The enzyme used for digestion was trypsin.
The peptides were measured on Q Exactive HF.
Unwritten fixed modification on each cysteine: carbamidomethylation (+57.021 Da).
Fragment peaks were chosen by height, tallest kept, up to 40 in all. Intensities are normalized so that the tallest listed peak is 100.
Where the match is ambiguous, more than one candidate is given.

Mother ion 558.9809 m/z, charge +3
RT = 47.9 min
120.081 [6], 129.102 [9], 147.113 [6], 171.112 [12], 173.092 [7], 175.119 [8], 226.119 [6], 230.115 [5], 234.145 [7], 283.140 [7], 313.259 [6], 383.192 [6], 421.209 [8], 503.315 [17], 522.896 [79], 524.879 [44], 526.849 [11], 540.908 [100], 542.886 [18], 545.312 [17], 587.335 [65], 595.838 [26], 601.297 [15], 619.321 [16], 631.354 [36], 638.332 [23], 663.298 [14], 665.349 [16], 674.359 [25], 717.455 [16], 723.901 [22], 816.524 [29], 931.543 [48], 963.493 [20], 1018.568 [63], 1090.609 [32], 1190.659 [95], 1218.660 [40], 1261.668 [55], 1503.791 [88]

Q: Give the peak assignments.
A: 129.102 y1-18, 147.113 y1, 171.112 b2, 230.115 internal-GAT, 234.145 y2, 545.312 y10^2+, 595.838 y11^2+, 631.354 y12^2+, 717.455 y6, 816.524 y7, 1018.568 y9, 1190.659 y11

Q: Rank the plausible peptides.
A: LGATAATADSVKELLSK
Confidence in the match: almost certain

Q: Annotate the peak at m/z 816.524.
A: At m/z 816.524: y7, corresponding to the last 7 residues (VKELLSK), charge 1+.